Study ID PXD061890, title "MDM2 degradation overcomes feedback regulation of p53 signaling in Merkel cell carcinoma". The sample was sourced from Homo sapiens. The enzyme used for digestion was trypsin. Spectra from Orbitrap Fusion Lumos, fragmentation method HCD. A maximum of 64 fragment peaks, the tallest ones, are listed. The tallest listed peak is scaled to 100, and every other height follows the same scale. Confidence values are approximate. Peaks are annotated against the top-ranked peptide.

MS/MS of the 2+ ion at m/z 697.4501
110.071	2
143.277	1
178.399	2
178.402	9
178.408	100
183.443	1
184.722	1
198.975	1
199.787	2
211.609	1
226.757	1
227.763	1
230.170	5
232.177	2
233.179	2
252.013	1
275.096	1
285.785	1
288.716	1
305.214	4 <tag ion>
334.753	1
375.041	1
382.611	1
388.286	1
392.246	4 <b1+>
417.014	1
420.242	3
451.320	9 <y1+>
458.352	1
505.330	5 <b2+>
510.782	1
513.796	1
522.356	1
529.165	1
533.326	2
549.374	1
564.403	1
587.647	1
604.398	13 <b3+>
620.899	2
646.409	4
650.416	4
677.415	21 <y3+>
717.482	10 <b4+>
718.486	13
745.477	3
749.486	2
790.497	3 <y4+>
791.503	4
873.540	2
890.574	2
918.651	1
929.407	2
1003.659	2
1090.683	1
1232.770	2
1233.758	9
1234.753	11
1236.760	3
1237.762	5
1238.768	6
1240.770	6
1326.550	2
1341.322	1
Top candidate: [TMTpro]-SLVIPEK[TMTpro] (90%)
Molecular formula: C52[13C]14H114N10[15N]4O17
Calculated monoisotopic mass: 1392.8837 Da
Precursor error: +1.4 ppm
Backbone bonds with an ion: 5 of 6
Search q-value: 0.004
Protein: Small ribosomal subunit protein uS13 (RPS18, P62269)
Location: 2-8
Observed mass: 1392.886 Da
Order not shown by the fragments: P5-E6